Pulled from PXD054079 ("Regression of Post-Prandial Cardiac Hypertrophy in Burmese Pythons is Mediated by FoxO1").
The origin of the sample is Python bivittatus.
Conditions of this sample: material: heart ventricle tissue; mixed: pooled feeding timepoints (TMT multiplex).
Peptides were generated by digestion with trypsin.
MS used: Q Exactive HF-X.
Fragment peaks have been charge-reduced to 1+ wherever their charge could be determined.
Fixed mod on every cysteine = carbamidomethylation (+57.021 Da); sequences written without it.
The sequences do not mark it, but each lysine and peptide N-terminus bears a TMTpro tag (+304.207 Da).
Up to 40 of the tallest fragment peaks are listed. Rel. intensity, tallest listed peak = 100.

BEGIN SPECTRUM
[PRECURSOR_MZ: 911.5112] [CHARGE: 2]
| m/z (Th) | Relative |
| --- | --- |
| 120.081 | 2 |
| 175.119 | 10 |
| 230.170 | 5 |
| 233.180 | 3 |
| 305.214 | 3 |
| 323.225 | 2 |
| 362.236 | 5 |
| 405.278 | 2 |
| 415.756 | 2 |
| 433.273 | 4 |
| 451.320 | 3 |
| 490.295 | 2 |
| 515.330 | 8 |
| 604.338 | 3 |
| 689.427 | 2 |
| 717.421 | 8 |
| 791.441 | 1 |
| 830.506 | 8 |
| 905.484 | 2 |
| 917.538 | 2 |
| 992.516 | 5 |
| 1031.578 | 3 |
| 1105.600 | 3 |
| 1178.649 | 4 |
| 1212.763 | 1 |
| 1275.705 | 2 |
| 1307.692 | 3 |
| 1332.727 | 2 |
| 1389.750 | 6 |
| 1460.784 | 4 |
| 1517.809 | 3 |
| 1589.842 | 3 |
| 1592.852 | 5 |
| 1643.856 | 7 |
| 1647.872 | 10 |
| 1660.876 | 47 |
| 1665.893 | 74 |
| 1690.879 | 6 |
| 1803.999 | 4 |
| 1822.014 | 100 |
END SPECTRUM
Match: GAGGGLISNFEQLVR (firm)
Chemical formula: C74[13C]7H133N21[15N]2O24 | Monoisotopic mass: 1821.0069 Da | Error: +0.5 ppm | Matched intensity: 53% | From protein: Trimeric intracellular cation channel type B isoform X1 (TMEM38B, A0A9F2N714) | Residues: 151-165 | Organism: Python bivittatus | Neutral mass: 1821.008 Da | Residues whose order the peaks leave open: Q12-V14
Peak identities: y1 at 175.119, y4 at 515.330, y6 at 791.441, y7 at 905.484, y8 at 992.516, y9 at 1105.600, y11 at 1275.705, y12 at 1332.727, y13 at 1389.750, y14 at 1460.784, b1 at 362.236, b2 at 433.273, b3 at 490.295, b5 at 604.338, b6 at 717.421, b7 at 830.506, b8 at 917.538, b9 at 1031.578, b10 at 1178.649, b11 at 1307.692, a2 at 405.278, a6 at 689.427, prec at 1822.014, Imm-F at 120.081, whole tag at 305.214